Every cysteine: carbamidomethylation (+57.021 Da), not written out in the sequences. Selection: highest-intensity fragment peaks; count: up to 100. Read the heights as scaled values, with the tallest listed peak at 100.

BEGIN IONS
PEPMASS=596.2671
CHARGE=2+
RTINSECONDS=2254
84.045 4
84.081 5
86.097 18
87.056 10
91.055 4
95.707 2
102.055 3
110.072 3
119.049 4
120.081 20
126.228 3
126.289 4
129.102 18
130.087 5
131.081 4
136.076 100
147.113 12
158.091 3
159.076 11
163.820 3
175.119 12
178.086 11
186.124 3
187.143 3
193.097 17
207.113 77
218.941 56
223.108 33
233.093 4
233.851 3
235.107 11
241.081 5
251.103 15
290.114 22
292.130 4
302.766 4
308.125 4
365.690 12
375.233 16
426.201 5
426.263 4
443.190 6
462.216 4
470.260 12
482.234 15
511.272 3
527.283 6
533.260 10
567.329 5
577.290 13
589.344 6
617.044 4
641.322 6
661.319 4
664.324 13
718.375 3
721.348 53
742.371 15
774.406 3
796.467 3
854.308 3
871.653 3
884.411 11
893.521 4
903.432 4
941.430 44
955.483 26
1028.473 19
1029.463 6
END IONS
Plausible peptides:
* YSGYGSSDLSR [very high, 99%]
Modified residues: none | Formula: C50H74N14O20 | Calculated mass: 1190.5204 Da | Error: -0.6 ppm | Intensity explained: 45% | Backbone bonds with an ion: 8 of 10 | From protein: Thin, isoform C (tn, B7YZK8) | Location: 1061-1071 | Species: Drosophila melanogaster | Measured neutral mass: 1190.520 Da | Order not fixed by the main ion series: S7-D8, L9-S10
Peak assignments: 86.10 Imm-L/I, 136.08 Imm-Y, 158.09 y1-NH3+, 175.12 y1+, 223.11 a2+, 233.09 b2-H2O+, 251.10 b2+, 290.11 b3-H2O+, 308.13 b3+, 375.23 y3+, 462.22 y9-H2O++, 577.29 y5+, 664.32 y6+, 721.35 y7+, 884.41 y8+, 941.43 y9+, 1028.47 y10+

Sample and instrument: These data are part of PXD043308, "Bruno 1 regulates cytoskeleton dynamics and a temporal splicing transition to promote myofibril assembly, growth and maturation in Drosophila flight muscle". The sample derives from Drosophila melanogaster. Sample conditions: material: flight muscle. The proteins had been digested by trypsin. Mass spectrometer: Q Exactive HF. Fragmentation method: HCD.